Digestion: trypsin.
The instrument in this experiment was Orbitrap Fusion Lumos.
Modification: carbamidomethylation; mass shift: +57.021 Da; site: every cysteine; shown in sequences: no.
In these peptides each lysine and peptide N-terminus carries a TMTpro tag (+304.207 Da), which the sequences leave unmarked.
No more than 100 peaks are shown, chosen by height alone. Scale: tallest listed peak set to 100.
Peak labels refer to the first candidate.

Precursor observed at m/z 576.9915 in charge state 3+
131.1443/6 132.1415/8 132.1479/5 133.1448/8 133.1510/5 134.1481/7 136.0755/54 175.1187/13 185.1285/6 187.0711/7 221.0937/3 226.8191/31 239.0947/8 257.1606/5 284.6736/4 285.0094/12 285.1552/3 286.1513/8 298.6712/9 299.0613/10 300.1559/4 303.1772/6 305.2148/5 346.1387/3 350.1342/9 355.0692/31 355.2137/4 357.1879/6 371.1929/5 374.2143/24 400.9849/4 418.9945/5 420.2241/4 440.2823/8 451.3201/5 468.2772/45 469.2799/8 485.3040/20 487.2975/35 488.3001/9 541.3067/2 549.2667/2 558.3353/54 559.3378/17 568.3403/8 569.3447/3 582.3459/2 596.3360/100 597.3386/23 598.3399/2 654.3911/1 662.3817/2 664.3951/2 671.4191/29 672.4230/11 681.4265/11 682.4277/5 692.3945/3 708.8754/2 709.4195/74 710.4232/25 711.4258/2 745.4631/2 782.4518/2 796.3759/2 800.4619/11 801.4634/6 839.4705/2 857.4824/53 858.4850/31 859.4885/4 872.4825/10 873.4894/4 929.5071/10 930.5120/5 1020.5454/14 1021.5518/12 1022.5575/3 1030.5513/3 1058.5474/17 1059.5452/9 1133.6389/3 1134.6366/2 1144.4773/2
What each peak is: 175.1187 [y1+], 303.1772 [y2+], 374.2143 [y3+], 487.2975 [y4+], 558.3353 [y5+], 671.4191 [y6+], 800.4619 [y7+], 857.4824 [y8+], 1020.5454 [y9+], 1133.6389 [y10+], 468.2772 [b1+], 596.3360 [b2+], 709.4195 [b3+], 872.4825 [b4+], 929.5071 [b5+], 1058.5474 [b6+], 286.1513 [y2-NH3+], 357.1879 [y3-NH3+], 541.3067 [y5-NH3+], 654.3911 [y6-NH3+], 782.4518 [y7-H2O+], 839.4705 [y8-H2O+], 692.3945 [b3-NH3+], 440.2823 [a1+], 568.3403 [a2+], 681.4265 [a3+], 1030.5513 [a6+], 185.1285 [internal LA], 187.0711 [internal GE], 221.0937 [internal YG], 300.1559 [internal GEL], 350.1342 [internal YGE], 371.1929 [internal GELA], 136.0755 [imm Y], 305.2148 [whole tag], 131.1443 [reporter ion], 132.1415 [reporter ion], 132.1479 [reporter ion], 133.1448 [reporter ion], 133.1510 [reporter ion], 134.1481 [reporter ion], 469.2799 [b1+ isotope], 488.3001 [y4+ isotope], 559.3378 [y5+ isotope], 569.3447 [a2+ isotope], 597.3386 [b2+ isotope], 598.3399 [b2+ 2nd isotope], 672.4230 [y6+ isotope], 682.4277 [a3+ isotope], 710.4232 [b3+ isotope], 711.4258 [b3+ 2nd isotope], 801.4634 [y7+ isotope], 858.4850 [y8+ isotope], 859.4885 [y8+ 2nd isotope], 873.4894 [b4+ isotope], 930.5120 [b5+ isotope], 1021.5518 [y9+ isotope], 1022.5575 [y9+ 2nd isotope], 1059.5452 [b6+ isotope], 1134.6366 [y10+ isotope]
ID: YQLYGELALAQR
Posterior probability: 0.99
PTMs: only the fixed ones
Molecular formula: C73[13C]7H126N18[15N]2O22
Theoretical neutral mass: 1727.9531 Da
Mass error: -0.3 ppm
Intensity explained: 83%
Bonds covered: 11 of 11
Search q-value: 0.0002
Precursor neutral mass: 1727.953 Da
Order not fixed by the main ion series: none